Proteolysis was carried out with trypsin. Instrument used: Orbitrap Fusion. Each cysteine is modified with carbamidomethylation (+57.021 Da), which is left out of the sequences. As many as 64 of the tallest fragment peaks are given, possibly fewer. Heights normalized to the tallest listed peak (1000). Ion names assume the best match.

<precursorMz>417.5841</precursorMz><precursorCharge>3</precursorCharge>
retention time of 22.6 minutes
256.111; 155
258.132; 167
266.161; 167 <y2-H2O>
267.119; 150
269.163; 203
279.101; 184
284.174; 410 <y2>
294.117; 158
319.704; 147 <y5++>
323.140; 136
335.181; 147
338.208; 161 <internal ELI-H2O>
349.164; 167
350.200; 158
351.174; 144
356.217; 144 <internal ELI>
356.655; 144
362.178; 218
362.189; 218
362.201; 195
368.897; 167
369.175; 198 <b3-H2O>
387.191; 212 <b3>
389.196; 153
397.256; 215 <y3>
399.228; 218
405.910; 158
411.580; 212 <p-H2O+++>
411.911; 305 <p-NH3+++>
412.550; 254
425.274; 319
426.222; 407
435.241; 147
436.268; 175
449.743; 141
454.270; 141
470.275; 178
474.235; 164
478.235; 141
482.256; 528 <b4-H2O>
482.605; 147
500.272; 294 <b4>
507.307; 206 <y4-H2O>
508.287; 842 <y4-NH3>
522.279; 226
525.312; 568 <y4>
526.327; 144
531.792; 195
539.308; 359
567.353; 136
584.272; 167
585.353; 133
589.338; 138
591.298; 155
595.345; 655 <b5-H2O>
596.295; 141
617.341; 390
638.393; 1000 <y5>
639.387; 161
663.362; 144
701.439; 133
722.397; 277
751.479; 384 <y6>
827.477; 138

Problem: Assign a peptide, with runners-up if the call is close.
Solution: EKELIIQLHK, probability 0.99

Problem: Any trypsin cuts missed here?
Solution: 1 in total, after K2.

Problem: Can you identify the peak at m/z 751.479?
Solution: Identity of m/z 751.479: y6 - the last 6 residues (IIQLHK), charge 1+.

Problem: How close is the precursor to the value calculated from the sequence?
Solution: A theoretical m/z of 417.5871 puts the error at -7.1 ppm.

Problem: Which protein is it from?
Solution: Alpha-glucosidase (NU08_2370, A0A444VZ18, Flavobacterium anhuiense), residues 731 to 740.